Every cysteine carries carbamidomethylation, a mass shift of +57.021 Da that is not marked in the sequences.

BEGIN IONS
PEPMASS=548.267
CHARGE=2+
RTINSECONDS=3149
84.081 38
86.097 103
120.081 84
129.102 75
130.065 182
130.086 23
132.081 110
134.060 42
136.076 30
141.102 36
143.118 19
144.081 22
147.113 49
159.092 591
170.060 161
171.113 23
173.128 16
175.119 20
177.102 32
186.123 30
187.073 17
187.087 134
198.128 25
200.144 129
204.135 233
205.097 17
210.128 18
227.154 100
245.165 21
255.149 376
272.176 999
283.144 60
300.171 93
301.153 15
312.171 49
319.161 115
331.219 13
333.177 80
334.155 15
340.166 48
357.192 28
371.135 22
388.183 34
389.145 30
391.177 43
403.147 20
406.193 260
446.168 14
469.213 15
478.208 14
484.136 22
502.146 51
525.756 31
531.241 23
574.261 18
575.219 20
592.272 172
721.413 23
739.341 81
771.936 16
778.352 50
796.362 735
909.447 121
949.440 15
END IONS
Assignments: 147.113 = y1 | 204.135 = y2 | 319.161 = y3 | 406.193 = y4 | 592.272 = y5 | 739.341 = y6 | 796.362 = y7 | 909.447 = y8 | 300.171 = b2 | 357.192 = b3 | 129.102 = y1-H2O | 130.086 = y1-NH3 | 186.123 = y2-H2O | 301.153 = y3-H2O | 388.183 = y4-H2O | 574.261 = y5-H2O | 778.352 = y7-H2O | 272.176 = a2 | 143.118 = int IG-CO | 171.113 = int IG | 177.102 = int GF-CO | 205.097 = int GF | 334.155 = int FW | 371.135 = int WSD-H2O | 389.145 = int WSD | 391.177 = int GFW | 446.168 = int WSDG | 478.208 = int GFWS | 84.081 = Imm-K-NH3 | 86.097 = Imm-L/I | 120.081 = Imm-F | 159.092 = Imm-W
Matches:
* WIGFWSDGK (prob. 99%)
Modified residues: none
Chemical formula: C54H70N12O13
Backbone bonds with an ion: 8 of 8
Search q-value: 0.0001
Species: Synechocystis sp.
Order not shown by the fragments: none

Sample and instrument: Material from Synechocystis sp. PCC 6803 substr. GT-I was analysed. Sample details: strain: PCC 6803 substrain GT-I; material: cells; medium: BG-11; setting: turbidostat photobioreactor, artificial day-night light regime, 7% CO2. Digestion was done with trypsin. Note that the data were acquired on Q Exactive HF with HCD fragmentation.